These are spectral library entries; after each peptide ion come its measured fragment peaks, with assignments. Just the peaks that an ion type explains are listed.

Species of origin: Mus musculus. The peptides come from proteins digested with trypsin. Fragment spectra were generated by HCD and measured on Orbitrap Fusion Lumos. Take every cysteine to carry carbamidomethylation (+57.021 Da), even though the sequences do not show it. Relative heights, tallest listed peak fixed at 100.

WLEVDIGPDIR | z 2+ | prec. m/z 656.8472
102.0549 | 10 (Imm-E)
159.0915 | 69 (Imm-W)
175.1186 | 27 (y1)
201.1225 | 10 (internal EV-CO)
215.1380 | 6 (internal LE-CO)
229.1177 | 6 (internal EV)
243.1325 | 5 (internal LE)
272.1754 | 100 (a2)
288.2024 | 97 (y2)
300.1711 | 41 (b2)
429.2126 | 23 (b3)
500.2802 | 6 (y4)
540.2759 | 4 (y5-NH3)
557.3029 | 53 (y5)
670.3880 | 47 (y6)
785.4146 | 43 (y7)
884.4773 | 30 (y8)
1013.5269 | 65 (y9)
1126.5985 | 20 (y10)
How sure: confident, 99%